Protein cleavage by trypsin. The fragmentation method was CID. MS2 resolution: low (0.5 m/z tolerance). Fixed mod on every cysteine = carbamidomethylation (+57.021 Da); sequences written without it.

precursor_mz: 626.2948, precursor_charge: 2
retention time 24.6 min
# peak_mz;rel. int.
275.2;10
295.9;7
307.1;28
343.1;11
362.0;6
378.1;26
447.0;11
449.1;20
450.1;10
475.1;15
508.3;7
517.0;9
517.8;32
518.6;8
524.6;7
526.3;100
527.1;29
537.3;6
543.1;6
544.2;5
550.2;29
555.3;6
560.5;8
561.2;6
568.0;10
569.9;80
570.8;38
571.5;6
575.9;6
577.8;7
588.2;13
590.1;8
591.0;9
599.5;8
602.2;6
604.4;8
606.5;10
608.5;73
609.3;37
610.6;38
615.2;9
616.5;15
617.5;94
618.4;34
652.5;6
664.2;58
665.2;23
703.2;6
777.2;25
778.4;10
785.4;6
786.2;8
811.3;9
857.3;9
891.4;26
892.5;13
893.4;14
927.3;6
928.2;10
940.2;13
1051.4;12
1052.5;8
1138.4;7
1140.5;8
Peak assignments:
mz,ion
307.1,y2 +CK
378.1,y3 +A
449.1,y4 +A
550.2,y5 +T
664.2,y6 +N
777.2,y7 +L
891.4,y8 +N
1051.4,y9 +C
526.3,y9²⁺
1138.4,y10 +S
569.9,y10²⁺
475.1,b4
588.2,b5 +L
343.1,b3-H2O
785.4,b7-H2O
786.2,b7-NH3
857.3,b8-NH3
927.3,b9-H2O
447.0,a4
617.5,parent-H2O²⁺
665.2,y6 M+1
892.5,y8 M+1
1052.5,y9 M+1
Putative peptide: ISCNLNTAACK [very high]
Modified residues: only the fixed ones | Matched intensity: 53% | Observed mass: 1250.575 Da